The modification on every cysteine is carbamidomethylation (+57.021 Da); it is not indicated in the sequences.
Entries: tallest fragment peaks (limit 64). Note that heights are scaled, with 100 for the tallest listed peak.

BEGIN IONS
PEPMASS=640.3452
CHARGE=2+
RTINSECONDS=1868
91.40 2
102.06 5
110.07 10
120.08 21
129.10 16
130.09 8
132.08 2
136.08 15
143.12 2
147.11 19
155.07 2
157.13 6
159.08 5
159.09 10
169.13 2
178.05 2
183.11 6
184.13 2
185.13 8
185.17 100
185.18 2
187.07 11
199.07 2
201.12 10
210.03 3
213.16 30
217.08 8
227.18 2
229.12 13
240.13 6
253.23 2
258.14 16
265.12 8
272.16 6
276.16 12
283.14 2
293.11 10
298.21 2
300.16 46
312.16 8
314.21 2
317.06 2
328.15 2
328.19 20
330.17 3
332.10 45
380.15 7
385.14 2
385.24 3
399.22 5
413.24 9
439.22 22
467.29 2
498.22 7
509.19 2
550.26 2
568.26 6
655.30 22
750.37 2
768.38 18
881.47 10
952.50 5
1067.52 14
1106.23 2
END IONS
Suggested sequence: VLDALLSEYEK
Certainty: secure
Modified residues: none | Calculated mass: 1278.6707 Da | Precursor mass error: +4.0 ppm | Intensity explained: 79% | Bond coverage: 9 of 10 | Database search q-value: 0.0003 | Order taken from the database: V1-L2
Ion assignments:
147.11: y1
276.16: y2
439.22: y3
568.26: y4
655.30: y5
328.15: y5^2+
768.38: y6
881.47: y7
952.50: y8
1067.52: y9
213.16: b2
328.19: b3
399.22: b4
129.10: y1-18
130.09: y1-17
258.14: y2-18
550.26: y4-18
750.37: y6-18
185.17: a2
157.13: internal-AL-28
159.08: internal-DA-28
183.11: internal-LS-18
185.13: internal-AL
187.07: internal-DA
199.07: internal-SE-18
201.12: internal-LS
217.08: internal-SE
227.18: internal-LL
229.12: internal-LD
265.12: internal-EY-28
293.11: internal-EY
298.21: internal-ALL
300.16: internal-LDA
312.16: internal-LSE-18
314.21: internal-LLS
330.17: internal-LSE
380.15: internal-SEY
385.24: internal-ALLS
413.24: internal-LDAL
509.19: internal-SEYE
102.06: imm. E
136.08: imm. Y

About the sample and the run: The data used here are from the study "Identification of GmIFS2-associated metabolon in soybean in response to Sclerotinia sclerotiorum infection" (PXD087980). The biological material was derived from Glycine max. Sample details: strain: Williams 82; material: stem; genotype: GmIFS2-YFP transgenic; treatment: Sclerotinia sclerotiorum infection; extract: anti-GFP co-immunoprecipitation. The digesting enzyme was trypsin. The instrument was Q Exactive.